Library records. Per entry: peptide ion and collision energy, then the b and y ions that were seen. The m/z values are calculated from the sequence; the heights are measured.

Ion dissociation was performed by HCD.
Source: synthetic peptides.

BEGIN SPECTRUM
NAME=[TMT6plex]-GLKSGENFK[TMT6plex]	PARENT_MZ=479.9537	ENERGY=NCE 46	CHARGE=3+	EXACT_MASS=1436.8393
#peak_mz;I(rel);Annotation
287.1917;0.480;b1
308.2050;0.030;b4++
336.7157;0.040;b5++
376.2757;1.000;y1
400.2757;0.550;b2
523.3442;0.390;y2
528.3707;0.200;b3
615.4027;0.030;b4
637.3871;0.110;y3
672.4242;0.040;b5
766.4297;0.020;y4
801.4668;0.050;b6
823.4511;0.010;y5
910.4832;0.010;y6
END SPECTRUM

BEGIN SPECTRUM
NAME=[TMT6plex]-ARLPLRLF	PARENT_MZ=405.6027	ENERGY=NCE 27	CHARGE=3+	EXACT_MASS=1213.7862
#peak_mz;I(rel);Annotation
166.0863;0.359;y1
229.1579;1.000;b2++
279.1703;0.087;y2
285.6999;0.250;b3++
301.2073;0.076;b1
323.2078;0.478;y5++
334.2263;0.054;b4++
379.7498;0.033;y6++
390.7683;0.174;b5++
435.2714;0.130;y3
457.3084;0.043;b2
457.8004;0.022;y7++
468.8188;0.076;b6++
525.3609;0.076;b7++
548.3555;0.261;y4
645.4083;0.924;y5
758.4923;0.196;y6
END SPECTRUM

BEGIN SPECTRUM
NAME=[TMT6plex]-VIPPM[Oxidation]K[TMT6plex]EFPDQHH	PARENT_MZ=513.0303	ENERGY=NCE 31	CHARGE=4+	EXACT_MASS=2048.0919
#peak_mz;I(rel);Annotation
156.0768;0.160;y1
293.1357;0.040;y2
317.1406;0.130;y5++
329.2386;0.150;b1
390.6748;0.020;y6++
421.1942;0.060;y3
442.3227;1.000;b2
536.2212;0.040;y4
536.5994;0.020;y11+++
539.3754;0.040;b3
570.8644;0.150;b6++
633.2739;0.460;y5
633.8251;0.080;y8++
635.3857;0.310;b7++
707.3428;0.030;y9++
708.9199;0.060;b8++
755.8691;0.060;y10++
780.3423;0.060;y6
END SPECTRUM

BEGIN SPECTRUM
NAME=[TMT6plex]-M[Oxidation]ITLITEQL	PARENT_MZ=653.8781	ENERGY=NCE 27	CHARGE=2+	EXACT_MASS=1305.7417
#peak_mz;I(rel);Annotation
132.1019;0.014;y1
260.1605;0.315;y2
389.2031;0.027;y3
490.2508;0.055;y4
591.3373;0.110;b3
704.4214;0.534;b4
817.5055;1.000;b5
918.5532;0.343;b6
1047.5957;0.411;b7
END SPECTRUM